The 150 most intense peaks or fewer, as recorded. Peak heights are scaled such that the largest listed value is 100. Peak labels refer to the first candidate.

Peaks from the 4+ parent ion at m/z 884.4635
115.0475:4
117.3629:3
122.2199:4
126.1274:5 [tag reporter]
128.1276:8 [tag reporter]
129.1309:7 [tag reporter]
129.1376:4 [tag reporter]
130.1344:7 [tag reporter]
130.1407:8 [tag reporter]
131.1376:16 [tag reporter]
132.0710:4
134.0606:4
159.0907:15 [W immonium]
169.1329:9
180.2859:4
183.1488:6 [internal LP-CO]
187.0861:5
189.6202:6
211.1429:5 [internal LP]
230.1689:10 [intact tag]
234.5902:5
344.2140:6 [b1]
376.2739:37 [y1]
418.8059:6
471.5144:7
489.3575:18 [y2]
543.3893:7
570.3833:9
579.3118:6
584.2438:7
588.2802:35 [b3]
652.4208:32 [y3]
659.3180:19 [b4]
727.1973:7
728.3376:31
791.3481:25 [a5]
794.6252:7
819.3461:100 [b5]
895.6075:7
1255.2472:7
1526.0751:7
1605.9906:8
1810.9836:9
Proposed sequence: (+229.16)-NEDAC(+57.02)PVGTVSAAPWGSSSILPISWAYIK(+229.16) (prob. 90%)
PTMs: a TMT 6/10/11-plex tag on the N-terminus, carbamidomethylation on C5 and a TMT 6/10/11-plex tag on K29
Bonds covered: 7 of 28
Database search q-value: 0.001
Protein match: Glycine dehydrogenase (decarboxylating), mitochondrial (GLDC, P23378)
Protein positions: 791-819
Organism: Homo sapiens

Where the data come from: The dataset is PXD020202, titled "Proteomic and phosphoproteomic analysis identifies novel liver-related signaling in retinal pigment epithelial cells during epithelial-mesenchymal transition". Sampled organism(s): Homo sapiens. Recorded for this sample: strain: hiPSC-derived retinal pigment epithelium (from IMR-90 fibroblast iPSCs); material: cells. The digestion used trypsin. The experiment used Q Exactive as its mass spectrometer. Where isotope peaks gave a fragment's charge, it was converted to its singly charged m/z.